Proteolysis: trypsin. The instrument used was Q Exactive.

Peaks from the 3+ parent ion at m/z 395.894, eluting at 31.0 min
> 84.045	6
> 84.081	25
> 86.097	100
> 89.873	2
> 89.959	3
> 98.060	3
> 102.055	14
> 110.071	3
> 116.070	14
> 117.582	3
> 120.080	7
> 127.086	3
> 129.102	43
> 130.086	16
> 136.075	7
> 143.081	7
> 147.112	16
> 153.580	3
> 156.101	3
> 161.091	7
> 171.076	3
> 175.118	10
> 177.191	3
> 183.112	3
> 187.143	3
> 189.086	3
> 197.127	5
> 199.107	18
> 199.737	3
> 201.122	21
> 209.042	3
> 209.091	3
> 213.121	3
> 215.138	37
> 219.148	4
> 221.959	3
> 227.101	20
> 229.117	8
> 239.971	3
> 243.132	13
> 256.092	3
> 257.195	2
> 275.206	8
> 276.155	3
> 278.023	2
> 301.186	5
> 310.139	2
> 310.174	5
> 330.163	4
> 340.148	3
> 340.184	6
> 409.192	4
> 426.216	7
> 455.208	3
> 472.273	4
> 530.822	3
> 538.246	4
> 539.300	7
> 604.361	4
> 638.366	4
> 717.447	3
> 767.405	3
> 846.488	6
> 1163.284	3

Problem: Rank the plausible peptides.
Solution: LEPELDTIKK
Certainty: confident

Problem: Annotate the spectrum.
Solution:
- 147.112: y1+
- 275.206: y2+
- 604.361: y5+
- 717.447: y6+
- 846.488: y7+
- 472.273: y8++
- 243.132: b2+
- 340.184: b3+
- 129.102: y1-H2O+
- 130.086: y1-NH3+
- 257.195: y2-H2O+
- 215.138: a2+
- 330.163: int LDT
- 455.208: int PELD
- 84.045: imm E-H2O
- 84.081: imm K-NH3
- 86.097: imm L/I
- 102.055: imm E